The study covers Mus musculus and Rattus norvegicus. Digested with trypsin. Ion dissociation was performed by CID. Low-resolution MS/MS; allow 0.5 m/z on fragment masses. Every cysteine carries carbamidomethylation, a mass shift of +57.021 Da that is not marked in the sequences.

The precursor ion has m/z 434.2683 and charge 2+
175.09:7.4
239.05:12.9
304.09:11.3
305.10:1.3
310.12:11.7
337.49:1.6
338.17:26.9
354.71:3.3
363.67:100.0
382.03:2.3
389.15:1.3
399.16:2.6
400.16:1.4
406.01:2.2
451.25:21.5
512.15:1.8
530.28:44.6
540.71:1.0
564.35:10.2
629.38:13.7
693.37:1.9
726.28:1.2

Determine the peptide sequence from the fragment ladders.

The precursor at m/z 434.2683 with charge 2+ has a neutral mass of 866.522 Da.

y series from the C-terminal end, starting value H2O + H+ (19.018):
y1 175.09: +156.07 = R
y2 304.09: +129.00 = E
y4 530.28: +226.19 = a gap that fits E + P, or L/I + L/I (order open)
y5 629.38: +99.10 = V
From: last y ion; to: whole peptide (MH+); difference: 238.15 = a gap that fits H + T (order open)

Here is the b series, read from the N-terminus and starting from a proton (1.007):
b2 239.05: +238.04 = a gap that fits H + T (order open)
b3 338.17: +99.12 = V
b4 451.25: +113.08 = L/I
b5 564.35: +113.10 = L/I
b6 693.37: +129.02 = E
Last b -> MH+ - H2O (whole peptide): 156.15 = R

Putting the steps together: <238.04>VLLER. This is not a full sequence. Mass does not tell L from I, so L stands for either.

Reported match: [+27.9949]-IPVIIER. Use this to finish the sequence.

238.04 Da is [+27.9949]-IP, whose residues add up to 238.132.
Total: 866.523 Da calculated, 866.522 Da from the precursor.

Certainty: 90%
Ion assignments: y1 = 175.09, b2 = 239.05, y2 = 304.09, a3 = 310.12, b3 = 338.17, y6-H2O++ = 354.71, y6++ = 363.67, y3-H2O = 399.16, b4 = 451.25, y4 = 530.28, b5 = 564.35, y5 = 629.38, b6 = 693.37